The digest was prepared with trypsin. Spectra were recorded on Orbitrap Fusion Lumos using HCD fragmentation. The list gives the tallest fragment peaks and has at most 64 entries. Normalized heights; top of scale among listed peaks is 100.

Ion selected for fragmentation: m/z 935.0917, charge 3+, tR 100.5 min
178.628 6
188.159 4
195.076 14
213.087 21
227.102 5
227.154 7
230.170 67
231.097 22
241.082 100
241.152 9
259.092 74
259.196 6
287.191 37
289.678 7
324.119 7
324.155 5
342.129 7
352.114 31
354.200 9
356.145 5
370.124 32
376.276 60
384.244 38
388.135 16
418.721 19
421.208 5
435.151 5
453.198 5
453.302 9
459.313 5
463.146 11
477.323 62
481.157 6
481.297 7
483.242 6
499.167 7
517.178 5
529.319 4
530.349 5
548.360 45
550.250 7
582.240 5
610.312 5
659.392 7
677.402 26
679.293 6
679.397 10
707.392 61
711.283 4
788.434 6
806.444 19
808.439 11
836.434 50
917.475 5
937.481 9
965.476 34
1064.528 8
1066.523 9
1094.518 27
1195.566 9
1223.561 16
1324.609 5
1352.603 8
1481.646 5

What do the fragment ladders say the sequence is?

The precursor at m/z 935.0917 with charge 3+ has a neutral mass of 2802.253 Da.

For the y series, read from the C-terminus and start from water plus a proton (19.018):
y1 376.276: +357.258 = K(+229.16)
y2 477.323: +101.047 = T
y3 548.360: +71.037 = A
y4 677.402: +129.042 = E
y5 806.444: +129.042 = E
y7 1064.528: +258.084 = maybe E + E
The gap from the last y ion to the whole peptide (MH+) is 1738.73, which corresponds to a gap, left open

For the b series, read from the N-terminus and start from a proton (1.007):
b1 287.191: +286.184 = G with the terminal +229.16
b2 384.244: +97.053 = P
b3 481.297: +97.053 = P
b5 707.392: +226.095 = a gap, perhaps E + P
b6 836.434: +129.042 = E
b7 965.476: +129.042 = E
b8 1094.518: +129.042 = E
b9 1223.561: +129.043 = E
b10 1352.603: +129.042 = E
b11 1481.646: +129.043 = E

Joining the ladders at b 1481.646 and y 1064.528: 258.09 = maybe E + E

From these steps alone: [TMT6plex]-GPP[226.095 Da]EEEEEE[258.09 Da][258.084 Da]EEATK[TMT6plex].

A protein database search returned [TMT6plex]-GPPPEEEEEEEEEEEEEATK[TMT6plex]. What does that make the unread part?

PE accounts for the 226.095 gap (calc. 226.095).
EE accounts for the 258.09 gap (calc. 258.085).
EE accounts for the 258.084 gap (calc. 258.085).
Calculated mass 2802.250 Da; observed 2802.253 Da.

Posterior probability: 99%
Peak identities: 376.276 -> y(1); 477.323 -> y(2); 548.360 -> y(3); 677.402 -> y(4); 806.444 -> y(5); 1064.528 -> y(7); 287.191 -> b(1); 384.244 -> b(2); 481.297 -> b(3); 707.392 -> b(5); 836.434 -> b(6); 965.476 -> b(7); 1094.518 -> b(8); 1223.561 -> b(9); 1352.603 -> b(10); 1481.646 -> b(11); 459.313 -> y(2)-H2O; 530.349 -> y(3)-H2O; 659.392 -> y(4)-H2O; 788.434 -> y(5)-H2O; 917.475 -> y(6)-H2O; 259.196 -> a(1); 453.302 -> a(3); 679.397 -> a(5); 808.439 -> a(6); 937.481 -> a(7); 1066.523 -> a(8); 1195.566 -> a(9); 1324.609 -> a(10); 227.102 -> internal PE; 231.097 -> internal EE-CO; 241.082 -> internal EE-H2O; 259.092 -> internal EE; 324.155 -> internal PPE; 356.145 -> internal PEE; 370.124 -> internal EEE-H2O; 388.135 -> internal EEE; 421.208 -> internal PPPE; 453.198 -> internal PPEE; 517.178 -> internal EEEE; 550.250 -> internal PPPEE; 582.240 -> internal PPEEE; 679.293 -> internal PPPEEE; 711.283 -> internal PPEEEE; 230.170 -> cleaved tag